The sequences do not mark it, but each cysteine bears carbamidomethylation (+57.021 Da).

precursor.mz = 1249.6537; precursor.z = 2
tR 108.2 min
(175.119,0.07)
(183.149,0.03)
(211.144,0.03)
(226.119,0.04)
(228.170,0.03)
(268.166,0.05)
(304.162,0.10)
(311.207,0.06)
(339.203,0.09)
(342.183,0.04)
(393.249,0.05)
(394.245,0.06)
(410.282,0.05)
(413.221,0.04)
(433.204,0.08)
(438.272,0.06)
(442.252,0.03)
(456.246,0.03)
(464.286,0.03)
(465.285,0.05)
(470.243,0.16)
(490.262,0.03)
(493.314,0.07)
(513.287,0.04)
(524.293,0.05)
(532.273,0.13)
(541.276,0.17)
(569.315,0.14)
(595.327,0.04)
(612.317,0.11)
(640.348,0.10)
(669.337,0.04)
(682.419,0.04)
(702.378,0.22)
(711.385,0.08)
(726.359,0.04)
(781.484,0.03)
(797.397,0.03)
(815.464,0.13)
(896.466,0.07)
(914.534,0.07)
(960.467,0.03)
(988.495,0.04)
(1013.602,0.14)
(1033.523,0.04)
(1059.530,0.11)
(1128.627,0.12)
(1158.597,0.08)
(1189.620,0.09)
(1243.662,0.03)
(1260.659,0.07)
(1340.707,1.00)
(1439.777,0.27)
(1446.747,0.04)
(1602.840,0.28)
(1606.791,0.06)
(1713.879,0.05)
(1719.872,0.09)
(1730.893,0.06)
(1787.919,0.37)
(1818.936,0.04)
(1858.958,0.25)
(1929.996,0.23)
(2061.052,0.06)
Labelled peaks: 175.119 is y1, 183.149 is int(PL-CO), 211.144 is int(PL), 226.119 is int(AGP), 268.166 is int(GPL), 304.162 is y2, 339.203 is int(AGPL), 342.183 is int(PLM), 413.221 is int(PLMA), 433.204 is y3, 438.272 is b5, 532.273 is y4, 569.315 is b6, 640.348 is b7, 702.378 is y6, 711.385 is b8, 815.464 is y7, 896.466 is b10, 914.534 is y8, 1013.602 is y9, 1059.530 is b11, 1128.627 is y10, 1158.597 is b12, 1243.662 is y11, 1340.707 is y12, 1439.777 is y13, 1602.840 is y14, 1713.879 is y15-NH3, 1730.893 is y15, 1787.919 is y16, 1858.958 is y17, 1929.996 is y18, 2061.052 is y19
Possible sequences:
  VAGPLMAAGQYVPDDVVIGIVEER	firm
PTMs: none; Formula: C111H180N28O35S; Monoisotopic mass: 2497.2887 Da; Bond coverage: 18 of 23; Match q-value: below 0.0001; Source protein: Adenylate kinase (adk, Q1D754); Residues: 48-71; Measured neutral mass: 2497.293 Da; Residues the ladder does not order: V1-L5, G19-I20

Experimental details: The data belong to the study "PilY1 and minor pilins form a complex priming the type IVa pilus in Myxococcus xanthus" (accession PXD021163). Source species: Myxococcus xanthus DK 1622. The protease here was trypsin. The instrument used was Q Exactive.